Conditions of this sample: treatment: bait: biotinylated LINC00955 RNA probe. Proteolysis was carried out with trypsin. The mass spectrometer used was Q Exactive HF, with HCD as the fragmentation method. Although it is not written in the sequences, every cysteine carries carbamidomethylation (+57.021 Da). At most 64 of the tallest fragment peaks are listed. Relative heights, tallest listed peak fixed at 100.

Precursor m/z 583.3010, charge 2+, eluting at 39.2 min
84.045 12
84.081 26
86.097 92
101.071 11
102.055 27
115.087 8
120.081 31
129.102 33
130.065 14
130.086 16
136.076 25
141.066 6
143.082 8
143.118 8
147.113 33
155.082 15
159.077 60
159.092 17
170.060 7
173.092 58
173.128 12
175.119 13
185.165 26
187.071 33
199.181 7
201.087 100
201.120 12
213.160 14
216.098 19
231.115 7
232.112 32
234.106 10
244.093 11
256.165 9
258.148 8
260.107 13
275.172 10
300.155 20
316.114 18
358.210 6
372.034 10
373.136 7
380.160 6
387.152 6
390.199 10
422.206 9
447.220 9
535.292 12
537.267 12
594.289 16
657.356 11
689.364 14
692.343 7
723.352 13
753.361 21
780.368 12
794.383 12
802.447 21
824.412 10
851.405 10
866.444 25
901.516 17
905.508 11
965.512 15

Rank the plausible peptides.
AEVLW[Dioxidation]LM[Oxidation]GAK
Confidence: highly likely

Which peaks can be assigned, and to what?
147.113 y1
275.172 y3
422.206 y4
535.292 y5
753.361 y6
866.444 y7
965.512 y8
201.087 b2
300.155 b3
129.102 y1-H2O
130.086 y1-NH3
258.148 y3-NH3
358.210 y4-CH4SO
689.364 y6-CH4SO
802.447 y7-CH4SO
901.516 y8-CH4SO
173.092 a2
84.045 Imm-E-H2O
84.081 Imm-K-NH3
86.097 Imm-L/I
102.055 Imm-E
159.092 Imm-W